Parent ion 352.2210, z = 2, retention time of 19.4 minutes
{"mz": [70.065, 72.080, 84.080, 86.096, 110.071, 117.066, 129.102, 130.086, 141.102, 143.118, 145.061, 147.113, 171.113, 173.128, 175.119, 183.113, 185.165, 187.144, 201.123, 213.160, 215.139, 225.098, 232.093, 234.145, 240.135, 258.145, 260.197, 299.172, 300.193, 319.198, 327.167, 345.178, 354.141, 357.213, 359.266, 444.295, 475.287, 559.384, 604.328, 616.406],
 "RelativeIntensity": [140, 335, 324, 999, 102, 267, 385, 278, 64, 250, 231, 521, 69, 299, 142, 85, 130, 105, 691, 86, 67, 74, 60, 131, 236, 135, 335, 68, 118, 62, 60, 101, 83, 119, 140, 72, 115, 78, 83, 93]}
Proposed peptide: SGSLVIK
Estimated confidence: high
Modifications: none; Molecular formula: C31H58N8O10; Calculated mass: 702.4276 Da; Precursor mass error: -0.2 ppm; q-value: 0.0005; Precursor neutral mass: 702.427 Da
Ion assignments:
imm. V 72.080
imm. K-NH3 84.080
imm. L/I 86.096
a_2 117.066
y_1-H2O 129.102
y_1-NH3 130.086
b_2 145.061
y_1 147.113
int(SL-CO) 173.128
int(SL-H2O) 183.113
int(LV-CO) 185.165
int(SL) 201.123
int(LV) 213.160
b_3 232.093
int(GSL-H2O) 240.135
int(GSL) 258.145
y_2 260.197
y_6-NH3^2+ 300.193
b_4-H2O 327.167
b_4 345.178
int(GSLV) 357.213
y_3 359.266
y_5 559.384
y_6 616.406

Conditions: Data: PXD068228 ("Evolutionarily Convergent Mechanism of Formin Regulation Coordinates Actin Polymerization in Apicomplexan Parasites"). Organism: Toxoplasma gondii ME49. Digestion: trypsin. The measurements were made on Orbitrap Eclipse.